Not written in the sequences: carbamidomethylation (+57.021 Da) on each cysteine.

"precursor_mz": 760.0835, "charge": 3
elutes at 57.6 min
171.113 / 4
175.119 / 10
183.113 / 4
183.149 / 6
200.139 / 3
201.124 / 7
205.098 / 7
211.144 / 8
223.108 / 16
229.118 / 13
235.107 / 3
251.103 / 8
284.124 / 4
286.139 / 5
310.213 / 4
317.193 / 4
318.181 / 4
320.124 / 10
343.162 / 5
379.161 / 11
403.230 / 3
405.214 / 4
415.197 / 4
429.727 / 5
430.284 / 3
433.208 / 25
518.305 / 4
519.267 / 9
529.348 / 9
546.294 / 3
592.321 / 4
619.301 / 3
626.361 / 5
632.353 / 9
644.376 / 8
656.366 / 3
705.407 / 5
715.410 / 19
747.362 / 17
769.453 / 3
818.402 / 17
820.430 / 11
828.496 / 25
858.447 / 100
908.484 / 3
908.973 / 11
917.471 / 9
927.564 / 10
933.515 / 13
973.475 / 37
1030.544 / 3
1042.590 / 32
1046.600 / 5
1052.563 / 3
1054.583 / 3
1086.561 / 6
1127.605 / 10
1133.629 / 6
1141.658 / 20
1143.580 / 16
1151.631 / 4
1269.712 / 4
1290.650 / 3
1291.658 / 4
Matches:
1. VGADLTVIGPEVPLVAGATDEVR: almost certain
Modified residues: none
Formula: C100H168N26O34
Error: +3.1 ppm
Order not fixed by the main ion series: V1-D4, L5-V7, G9-E11, G17-A18, T19-D20, E21-V22
Fragment annotation: 175.12 [y1], 200.14 [a3], 343.16 [b4], 403.23 [y3], 619.30 [y5], 656.37 [b7], 747.36 [y7], 769.45 [b8], 818.40 [y8], 917.47 [y9], 1030.54 [y10], 1052.56 [b11], 1127.61 [y11], 1133.63 [b12-H2O], 1151.63 [b12]
Apparently also in the isolation window: LDFGIDPELGTWR, charge 2, m/z 759.88; its peaks: 229.12 [b2], 433.21 [b4], 519.27 [y4], 546.29 [b5], 632.35 [y5], 858.45 [y7], 973.48 [y8], 1086.56 [y9], 1143.58 [y10], 1290.65 [y11]

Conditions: The sample under study is from Frankia alni ACN14a. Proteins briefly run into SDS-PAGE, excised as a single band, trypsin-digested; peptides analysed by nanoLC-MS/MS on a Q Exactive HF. Conditions of this sample: strain: ACN14a. The digestion used trypsin.